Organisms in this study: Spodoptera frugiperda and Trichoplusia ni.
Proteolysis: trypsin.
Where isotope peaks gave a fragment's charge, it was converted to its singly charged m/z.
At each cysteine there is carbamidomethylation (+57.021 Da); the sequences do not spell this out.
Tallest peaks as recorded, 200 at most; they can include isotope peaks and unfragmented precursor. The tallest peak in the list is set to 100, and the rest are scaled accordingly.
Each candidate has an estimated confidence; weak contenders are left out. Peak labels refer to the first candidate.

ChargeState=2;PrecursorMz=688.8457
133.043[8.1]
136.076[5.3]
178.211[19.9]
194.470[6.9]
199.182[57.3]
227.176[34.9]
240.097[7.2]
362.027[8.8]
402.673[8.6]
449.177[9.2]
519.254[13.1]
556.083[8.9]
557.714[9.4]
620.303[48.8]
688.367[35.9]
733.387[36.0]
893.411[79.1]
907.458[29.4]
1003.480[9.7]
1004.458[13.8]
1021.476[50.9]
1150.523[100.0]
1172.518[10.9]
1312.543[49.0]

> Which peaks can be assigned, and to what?
| m/z | ion |
|---|---|
| 519.254 | y_4 |
| 620.303 | y_5 +T |
| 733.387 | y_6 +L |
| 893.411 | y_7 +C |
| 1021.476 | y_8 +Q |
| 1150.523 | y_9 +E |
| 227.176 | b_2 +LL |
| 1004.458 | y_8-17 |
| 199.182 | a_2 |
| 133.043 | C(cam) immonium |

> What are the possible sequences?
LLEQCLTTENR (very strong, 99%)